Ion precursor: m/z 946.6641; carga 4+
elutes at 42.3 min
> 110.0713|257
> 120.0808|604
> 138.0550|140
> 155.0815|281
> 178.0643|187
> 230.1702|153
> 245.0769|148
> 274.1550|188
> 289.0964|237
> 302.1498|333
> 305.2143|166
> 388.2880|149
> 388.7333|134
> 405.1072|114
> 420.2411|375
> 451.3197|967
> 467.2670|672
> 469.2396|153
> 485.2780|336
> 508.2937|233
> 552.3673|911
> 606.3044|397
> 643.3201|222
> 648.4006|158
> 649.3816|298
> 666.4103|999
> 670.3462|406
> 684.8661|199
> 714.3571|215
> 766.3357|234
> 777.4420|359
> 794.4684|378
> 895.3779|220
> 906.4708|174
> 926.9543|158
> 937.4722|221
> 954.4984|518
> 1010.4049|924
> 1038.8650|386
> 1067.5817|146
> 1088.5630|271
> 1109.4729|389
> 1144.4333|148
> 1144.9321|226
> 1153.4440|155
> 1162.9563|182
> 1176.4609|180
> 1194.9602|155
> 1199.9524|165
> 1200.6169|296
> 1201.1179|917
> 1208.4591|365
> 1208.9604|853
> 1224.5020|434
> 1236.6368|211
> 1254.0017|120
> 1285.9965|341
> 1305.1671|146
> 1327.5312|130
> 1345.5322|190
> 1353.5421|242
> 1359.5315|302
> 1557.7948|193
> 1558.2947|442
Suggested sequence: [TMTpro]-DGEC[Carbamidomethyl]EDVDEC[Carbamidomethyl]AM[Oxidation]GTHTC[Carbamidomethyl]QPGFLC[Carbamidomethyl]QNTK[TMTpro]
Estimated confidence: 0.98
Modified residues: a TMTpro tag on the N-terminus, carbamidomethylation on C4, carbamidomethylation on C10, oxidation on M12, carbamidomethylation on C17, carbamidomethylation on C23 and a TMTpro tag on K27
Theoretical neutral mass: 3782.6236 Da
Mass error: +1.0 ppm
Intensity explained: 62%
Cleavages seen: 16 of 26
From protein: Fibulin-2 (FBLN2, P98095)
Residues: 759-785
Order not shown by the fragments: G2-E3, C10-C17, P19-F21
Assignments:
110.0713 Imm-H
120.0808 Imm-F
155.0815 PG internal
245.0769 ED internal
289.0964 C[Carbamidomethyl]Q internal
302.1498 PGF internal
305.2143 intact tag
388.7333 y4-H2O²⁺
405.1072 C[Carbamidomethyl]ED internal
420.2411 b1
451.3197 y1
469.2396 y5-NH3²⁺
552.3673 y2
606.3044 b3
648.4006 y3-H2O
649.3816 y3-NH3
666.4103 y3
684.8661 y9²⁺
766.3357 b4
777.4420 y4-NH3
794.4684 y4
895.3779 b5
937.4722 y5-NH3
954.4984 y5
1010.4049 b6
1067.5817 y6
1109.4729 b7
1144.4333 b17²⁺
1144.9321 b17²⁺ iso1
1199.9524 b18-NH3²⁺
1208.4591 b18²⁺
1208.9604 b18²⁺ iso1
1224.5020 b8
1353.5421 b9

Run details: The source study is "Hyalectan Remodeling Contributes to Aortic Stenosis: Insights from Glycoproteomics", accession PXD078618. The biological material was derived from Homo sapiens. Sample conditions: material: aortic valve leaflet; extract: guanidine HCl extract, glycopeptide enriched (HILIC-Z); multiplexed groups: control valve, noncalcified and calcified regions of diseased valve, pooled reference. Enzymatic digestion was performed using trypsin. Precursors were fragmented using HCD; instrument: Orbitrap Ascend.